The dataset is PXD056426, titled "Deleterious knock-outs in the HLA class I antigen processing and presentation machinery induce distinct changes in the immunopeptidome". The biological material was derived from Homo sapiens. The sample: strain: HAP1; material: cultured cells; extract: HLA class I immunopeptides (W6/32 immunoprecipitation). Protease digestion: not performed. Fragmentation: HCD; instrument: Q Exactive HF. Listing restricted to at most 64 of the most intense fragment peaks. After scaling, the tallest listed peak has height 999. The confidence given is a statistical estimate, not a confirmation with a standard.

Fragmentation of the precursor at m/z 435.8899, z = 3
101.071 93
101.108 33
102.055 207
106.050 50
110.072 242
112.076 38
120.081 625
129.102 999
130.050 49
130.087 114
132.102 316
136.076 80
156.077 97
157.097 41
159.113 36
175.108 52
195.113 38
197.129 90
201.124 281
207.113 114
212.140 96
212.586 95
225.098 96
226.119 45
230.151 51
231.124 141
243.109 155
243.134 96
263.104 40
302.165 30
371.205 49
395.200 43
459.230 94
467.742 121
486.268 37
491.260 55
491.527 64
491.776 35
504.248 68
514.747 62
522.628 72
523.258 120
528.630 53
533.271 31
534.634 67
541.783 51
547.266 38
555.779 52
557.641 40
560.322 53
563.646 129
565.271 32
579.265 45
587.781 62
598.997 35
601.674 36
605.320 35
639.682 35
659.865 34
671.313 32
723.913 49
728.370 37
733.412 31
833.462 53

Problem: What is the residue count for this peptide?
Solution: It has 10 residues.

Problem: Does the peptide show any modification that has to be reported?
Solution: Yes, this peptide carries oxidation on M2.

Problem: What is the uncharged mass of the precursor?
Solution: That works out to 1304.648 Da: (m/z − 1.00728) × 3.

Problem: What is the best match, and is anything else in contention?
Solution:
1. KM(+15.99)IDERQQEL - secure

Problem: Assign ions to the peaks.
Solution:
- immonium Q, 101.071
- a1, 101.108
- immonium E, 102.055
- y1, 132.102
- b3++, 195.113
- b2-CH4SO, 212.140
- y2-H2O, 243.134
- b6++, 395.200
- b7++, 459.230
- b4, 504.248
- b8-NH3++, 514.747
- b8++, 523.258
- b9-NH3++, 579.265
- b9++, 587.781

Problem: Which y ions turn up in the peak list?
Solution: y1.